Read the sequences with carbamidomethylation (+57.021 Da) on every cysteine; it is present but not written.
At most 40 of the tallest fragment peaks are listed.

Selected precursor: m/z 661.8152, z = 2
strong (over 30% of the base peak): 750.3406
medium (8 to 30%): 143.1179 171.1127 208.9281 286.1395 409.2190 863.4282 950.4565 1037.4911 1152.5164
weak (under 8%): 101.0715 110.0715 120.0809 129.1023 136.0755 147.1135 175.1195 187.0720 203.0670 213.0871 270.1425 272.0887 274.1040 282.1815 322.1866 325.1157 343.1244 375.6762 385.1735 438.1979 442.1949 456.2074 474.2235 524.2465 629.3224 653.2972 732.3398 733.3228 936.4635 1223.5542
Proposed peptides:
* VADSSLPEDSFR | 99%
Precursor mass error: +0.6 ppm
Explained intensity: 75%
Bonds covered: 10 of 11
Observed mass: 1321.616 Da
Residues the ladder does not order: P7-E8
Fragment ions: 175.12 = y1, 322.19 = y2, 409.22 = y3, 524.25 = y4, 750.34 = y6, 375.68 = y6(2+), 863.43 = y7, 950.46 = y8, 1037.49 = y9, 1152.52 = y10, 1223.55 = y11, 171.11 = b2, 286.14 = b3, 442.19 = b5-H2O, 143.12 = a2, 187.07 = internal AD, 203.07 = internal DS, 274.10 = internal ADS, 120.08 = imm. F

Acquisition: In terms of species, the sample is from Toxoplasma gondii GT1. The study characterises Daughter Cell Scaffold proteins (DCS1, DCS2, PP2A-B2/DCS3) needed for cytokinetic abscission in Toxoplasma gondii tachyzoites. HA-tagged auxin-degradable strains and the parental Tir1 strain were used in anti-HA co-immunoprecipitations, with input and bound fractions analysed by mass spectrometry to find interacting partners. Sample conditions: material: tachyzoites. Cleaved with trypsin. Data were collected on Q Exactive.